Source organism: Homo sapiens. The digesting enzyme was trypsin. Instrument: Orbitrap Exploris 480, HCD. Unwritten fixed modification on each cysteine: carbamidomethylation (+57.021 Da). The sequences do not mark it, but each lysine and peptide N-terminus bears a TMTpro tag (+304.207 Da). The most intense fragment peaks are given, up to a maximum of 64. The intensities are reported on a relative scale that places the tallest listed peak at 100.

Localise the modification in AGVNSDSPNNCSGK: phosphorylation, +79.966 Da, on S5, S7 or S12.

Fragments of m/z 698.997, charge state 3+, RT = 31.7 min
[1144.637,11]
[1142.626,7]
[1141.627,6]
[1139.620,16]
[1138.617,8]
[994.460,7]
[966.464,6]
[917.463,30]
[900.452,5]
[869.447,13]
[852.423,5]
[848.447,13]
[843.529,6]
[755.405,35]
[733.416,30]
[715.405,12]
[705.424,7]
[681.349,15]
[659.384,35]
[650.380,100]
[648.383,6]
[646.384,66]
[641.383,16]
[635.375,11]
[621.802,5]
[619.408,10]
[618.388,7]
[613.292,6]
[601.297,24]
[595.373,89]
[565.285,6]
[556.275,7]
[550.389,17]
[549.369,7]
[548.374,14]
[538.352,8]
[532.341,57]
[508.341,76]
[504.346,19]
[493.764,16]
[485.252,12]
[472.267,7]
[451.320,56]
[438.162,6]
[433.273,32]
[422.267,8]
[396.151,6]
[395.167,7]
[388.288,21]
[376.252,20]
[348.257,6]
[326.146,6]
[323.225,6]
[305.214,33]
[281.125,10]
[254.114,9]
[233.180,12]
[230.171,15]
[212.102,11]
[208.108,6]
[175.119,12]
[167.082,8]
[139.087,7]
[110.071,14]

Evidence: b5 at 733.416 and b6 at 848.447. Fits S7. Does not fit S5. The fragment evidence, y3 at 595.373, y4 at 755.405 and y5 at 869.447, agrees with S7 but not with S12. The location is S7: AGVNSDS[Phospho]PNNCSGK.

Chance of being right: 0.99
Fragment assignments:
595.373	y3
508.341	y2
646.384	b4
532.341	b3
451.320	y1
755.405	y4
305.214	tag ion
433.273	b2
733.416	b5
917.463	b7-H3PO4
376.252	b1
504.346	a3
869.447	y5
848.447	b6
715.405	b5-H2O
212.102	internal PN
705.424	a5
618.388	a4
348.257	a1
966.464	y6-NH3
326.146	internal PNN
852.423	y5-NH3